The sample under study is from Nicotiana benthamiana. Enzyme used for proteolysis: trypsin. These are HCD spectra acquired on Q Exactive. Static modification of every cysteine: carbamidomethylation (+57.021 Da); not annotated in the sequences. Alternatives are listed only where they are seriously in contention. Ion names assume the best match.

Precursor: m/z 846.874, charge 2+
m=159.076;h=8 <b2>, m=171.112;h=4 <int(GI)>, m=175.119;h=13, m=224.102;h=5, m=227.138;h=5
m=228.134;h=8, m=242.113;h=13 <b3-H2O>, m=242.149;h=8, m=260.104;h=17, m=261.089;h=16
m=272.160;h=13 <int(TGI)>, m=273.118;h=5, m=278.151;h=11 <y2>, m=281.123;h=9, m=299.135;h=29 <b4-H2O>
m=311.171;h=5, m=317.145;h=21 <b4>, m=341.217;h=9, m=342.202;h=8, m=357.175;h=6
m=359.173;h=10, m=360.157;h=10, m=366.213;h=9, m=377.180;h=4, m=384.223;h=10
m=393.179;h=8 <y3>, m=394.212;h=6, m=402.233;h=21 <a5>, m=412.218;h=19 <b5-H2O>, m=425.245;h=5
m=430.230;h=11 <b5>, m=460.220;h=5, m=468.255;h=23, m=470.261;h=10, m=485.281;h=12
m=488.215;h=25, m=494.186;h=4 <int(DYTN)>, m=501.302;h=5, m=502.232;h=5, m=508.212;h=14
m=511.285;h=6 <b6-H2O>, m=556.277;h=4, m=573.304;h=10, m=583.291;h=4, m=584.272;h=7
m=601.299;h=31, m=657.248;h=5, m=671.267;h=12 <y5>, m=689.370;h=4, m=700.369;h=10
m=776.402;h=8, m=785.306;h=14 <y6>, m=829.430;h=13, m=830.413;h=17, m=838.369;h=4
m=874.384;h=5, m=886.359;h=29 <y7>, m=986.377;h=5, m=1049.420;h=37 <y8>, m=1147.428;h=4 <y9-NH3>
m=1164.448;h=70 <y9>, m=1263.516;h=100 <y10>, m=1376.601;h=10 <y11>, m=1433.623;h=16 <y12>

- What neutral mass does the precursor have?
  The calculation (m/z − 1.00728) × 2 returns 1691.733 Da.

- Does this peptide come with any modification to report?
  No modifications to list.

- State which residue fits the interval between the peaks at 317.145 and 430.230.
  Delta = 113.085; match: leucine or isoleucine (L/I) (residue mass 113.084).

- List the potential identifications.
  GTTGIVDYTNYDDMK
Probability correct: 0.99

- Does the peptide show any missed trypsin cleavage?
  No.